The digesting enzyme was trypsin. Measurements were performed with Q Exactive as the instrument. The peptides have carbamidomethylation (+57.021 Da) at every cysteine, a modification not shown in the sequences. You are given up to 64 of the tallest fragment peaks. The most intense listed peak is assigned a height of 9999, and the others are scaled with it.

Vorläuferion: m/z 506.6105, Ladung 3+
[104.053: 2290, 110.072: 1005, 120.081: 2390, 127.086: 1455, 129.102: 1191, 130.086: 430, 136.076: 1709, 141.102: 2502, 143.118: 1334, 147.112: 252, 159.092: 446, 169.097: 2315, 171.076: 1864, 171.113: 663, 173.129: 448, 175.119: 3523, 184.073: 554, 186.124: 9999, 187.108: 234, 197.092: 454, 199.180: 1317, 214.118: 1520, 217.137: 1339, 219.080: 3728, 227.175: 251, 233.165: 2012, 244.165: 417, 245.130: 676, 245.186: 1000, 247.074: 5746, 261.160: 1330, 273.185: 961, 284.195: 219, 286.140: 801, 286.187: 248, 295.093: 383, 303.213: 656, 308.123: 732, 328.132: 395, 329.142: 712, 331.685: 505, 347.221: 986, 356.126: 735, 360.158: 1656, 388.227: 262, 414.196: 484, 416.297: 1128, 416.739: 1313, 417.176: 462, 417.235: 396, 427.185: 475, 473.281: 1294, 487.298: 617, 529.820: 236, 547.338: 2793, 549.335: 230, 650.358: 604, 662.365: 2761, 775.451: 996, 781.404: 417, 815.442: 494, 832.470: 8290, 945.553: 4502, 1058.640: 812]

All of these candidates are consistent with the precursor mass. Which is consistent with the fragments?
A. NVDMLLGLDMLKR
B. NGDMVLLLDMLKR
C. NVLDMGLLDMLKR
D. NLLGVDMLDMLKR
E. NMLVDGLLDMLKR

A, namely NVDMLLGLDMLKR. In terms of matched b and y ions, the counts are 16 for A, 8 for B, 11 for C, 8 for D and 10 for E.

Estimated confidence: very strong, 99%
Fragment matches: 104.053 -> immonium M, 143.118 -> int LG-CO, 171.113 -> int LG, 175.119 -> y1, 186.124 -> a2, 197.092 -> b2-NH3, 199.180 -> int LL-CO, 214.118 -> b2, 217.137 -> int ML-CO, 219.080 -> int DM-CO, 227.175 -> int LL, 245.130 -> int ML, 247.074 -> int DM, 284.195 -> int LLG, 286.140 -> int GLD, 286.187 -> y2-NH3, 303.213 -> y2, 329.142 -> b3, 331.685 -> y5 2+, 360.158 -> int DML, 388.227 -> y6 2+, 416.297 -> y3, 416.739 -> y7 2+, 473.281 -> y8 2+, 529.820 -> y9 2+, 547.338 -> y4, 662.365 -> y5, 775.451 -> y6, 815.442 -> y7-NH3, 832.470 -> y7, 945.553 -> y8, 1058.640 -> y9